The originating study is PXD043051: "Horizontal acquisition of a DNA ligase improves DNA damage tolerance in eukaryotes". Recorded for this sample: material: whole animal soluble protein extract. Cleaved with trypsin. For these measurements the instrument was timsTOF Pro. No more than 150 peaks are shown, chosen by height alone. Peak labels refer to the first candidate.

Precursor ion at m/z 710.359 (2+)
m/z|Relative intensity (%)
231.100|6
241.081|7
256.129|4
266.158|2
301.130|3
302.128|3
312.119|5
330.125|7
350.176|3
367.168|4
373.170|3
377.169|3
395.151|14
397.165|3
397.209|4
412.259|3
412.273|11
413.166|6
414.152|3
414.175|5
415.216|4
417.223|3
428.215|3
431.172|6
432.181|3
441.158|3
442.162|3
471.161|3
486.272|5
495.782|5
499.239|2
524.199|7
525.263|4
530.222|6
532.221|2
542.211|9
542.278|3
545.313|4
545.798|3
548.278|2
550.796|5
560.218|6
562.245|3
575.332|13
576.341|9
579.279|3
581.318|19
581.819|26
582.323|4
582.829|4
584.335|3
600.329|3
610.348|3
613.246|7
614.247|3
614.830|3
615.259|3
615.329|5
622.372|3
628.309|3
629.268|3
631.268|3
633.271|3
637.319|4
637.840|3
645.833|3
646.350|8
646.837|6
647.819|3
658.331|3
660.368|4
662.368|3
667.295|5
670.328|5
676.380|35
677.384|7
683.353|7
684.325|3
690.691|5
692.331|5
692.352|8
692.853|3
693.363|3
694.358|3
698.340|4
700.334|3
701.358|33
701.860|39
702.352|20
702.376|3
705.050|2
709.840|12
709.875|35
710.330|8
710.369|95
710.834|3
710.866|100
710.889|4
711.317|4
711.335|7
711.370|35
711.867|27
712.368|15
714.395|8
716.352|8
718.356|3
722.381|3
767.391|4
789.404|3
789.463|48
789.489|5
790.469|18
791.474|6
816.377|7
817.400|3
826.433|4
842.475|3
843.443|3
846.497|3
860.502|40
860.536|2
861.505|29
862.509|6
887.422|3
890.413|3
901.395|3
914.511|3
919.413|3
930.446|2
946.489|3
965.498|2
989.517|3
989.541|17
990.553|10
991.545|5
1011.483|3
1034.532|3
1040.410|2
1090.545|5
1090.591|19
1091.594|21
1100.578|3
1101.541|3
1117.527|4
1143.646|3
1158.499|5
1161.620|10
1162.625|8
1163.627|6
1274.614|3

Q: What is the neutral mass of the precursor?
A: M = (m/z − 1.00728) × 2 = 1418.703 Da.

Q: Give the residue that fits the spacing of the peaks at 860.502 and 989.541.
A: A gap of 129.039 fits glutamate (E), residue mass 129.043.

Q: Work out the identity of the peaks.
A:
- 789.463: y6
- 860.502: y7
- 701.860: precursor-NH3++
- 676.380: y5
- 701.358: precursor-H2O++
- 861.505: y7 13C
- 581.819: y10++ 13C
- 1091.594: y9 13C
- 1090.591: y9
- 581.318: y10++
- 790.469: y6 13C
- 989.541: y8
- 575.332: y4
- 412.273: y3
- 990.553: y8 13C
- 1161.620: y10
- 576.341: y4 13C
- 542.211: b5-H2O
- 1162.625: y10 13C
- 241.081: b2-H2O
- 330.125: b3
- 677.384: y5 13C
- 613.246: b6-H2O
- 413.166: b4-H2O
- 791.474: y6 13C2
- 231.100: a2
- 431.172: b4
- 862.509: y7 13C2
- 1163.627: y10 13C2
- 560.218: b5
- 312.119: b3-H2O
- 486.272: y8-H2O++
- 582.829: y10++ 13C3
- 582.323: y10++ 13C2
- 637.319: y11-NH3++
- 842.475: y7-H2O
- 373.170: ATEA internal
- 301.130: YH internal
- 631.268: b6
- 614.247: b6-H2O 13C
- 645.833: y11++
- 545.798: y9++
- 628.309: b11-H2O++

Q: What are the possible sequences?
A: EEATEALTYHKK
Chance of being right: 0.99

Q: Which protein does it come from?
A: RRM domain-containing protein (EDS130_LOCUS10303, A0A814A9H8, Adineta ricciae), residues 340 to 351 (shared; other genes: 8).

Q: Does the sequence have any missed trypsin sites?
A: Total missed: 1 (after K11).